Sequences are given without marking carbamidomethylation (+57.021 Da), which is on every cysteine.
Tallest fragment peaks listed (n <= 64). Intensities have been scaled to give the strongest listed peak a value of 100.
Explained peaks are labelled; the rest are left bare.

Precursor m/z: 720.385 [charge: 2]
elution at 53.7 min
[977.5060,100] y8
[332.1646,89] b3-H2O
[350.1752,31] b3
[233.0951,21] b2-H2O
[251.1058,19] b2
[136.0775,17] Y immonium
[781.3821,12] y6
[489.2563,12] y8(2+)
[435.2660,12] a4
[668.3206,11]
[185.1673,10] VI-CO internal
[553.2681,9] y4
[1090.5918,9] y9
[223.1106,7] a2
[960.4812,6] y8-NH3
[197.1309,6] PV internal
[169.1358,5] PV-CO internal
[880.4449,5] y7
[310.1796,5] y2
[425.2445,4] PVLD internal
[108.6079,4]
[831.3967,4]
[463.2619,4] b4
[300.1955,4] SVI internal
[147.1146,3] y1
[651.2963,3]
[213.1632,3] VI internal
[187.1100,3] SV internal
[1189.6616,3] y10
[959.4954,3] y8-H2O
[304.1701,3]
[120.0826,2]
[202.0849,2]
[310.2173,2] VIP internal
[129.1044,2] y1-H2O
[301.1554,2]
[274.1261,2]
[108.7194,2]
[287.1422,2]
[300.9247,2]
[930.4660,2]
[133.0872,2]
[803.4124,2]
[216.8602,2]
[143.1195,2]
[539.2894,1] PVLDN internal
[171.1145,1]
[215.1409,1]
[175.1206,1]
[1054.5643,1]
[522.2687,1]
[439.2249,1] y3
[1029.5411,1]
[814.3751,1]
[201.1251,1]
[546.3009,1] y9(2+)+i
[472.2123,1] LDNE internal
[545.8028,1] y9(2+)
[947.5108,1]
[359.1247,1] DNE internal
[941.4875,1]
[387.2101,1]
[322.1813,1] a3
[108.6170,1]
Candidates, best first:
#1 YSVIPVLDNEYK (confident, 99%)
PTMs: none
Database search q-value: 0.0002
Protein match: Cyclic-di-AMP-binding protein CbpB (cbpB, A0AAW9JP17)
Residues: 45-56
Neutral mass: 1438.755 Da
Order taken from the database: Y1-S2, L7-D8

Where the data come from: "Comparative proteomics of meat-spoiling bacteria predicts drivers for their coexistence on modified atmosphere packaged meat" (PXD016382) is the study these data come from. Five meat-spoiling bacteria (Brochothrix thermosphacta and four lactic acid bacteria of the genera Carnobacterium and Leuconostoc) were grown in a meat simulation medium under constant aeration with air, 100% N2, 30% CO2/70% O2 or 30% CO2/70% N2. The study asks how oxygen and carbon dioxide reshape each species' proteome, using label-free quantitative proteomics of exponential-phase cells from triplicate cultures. Recorded for this sample: material: bacterial cells; medium: meat simulation medium; time: exponential growth phase. The protease here was trypsin. Spectra from Q Exactive HF-X, fragmentation method HCD.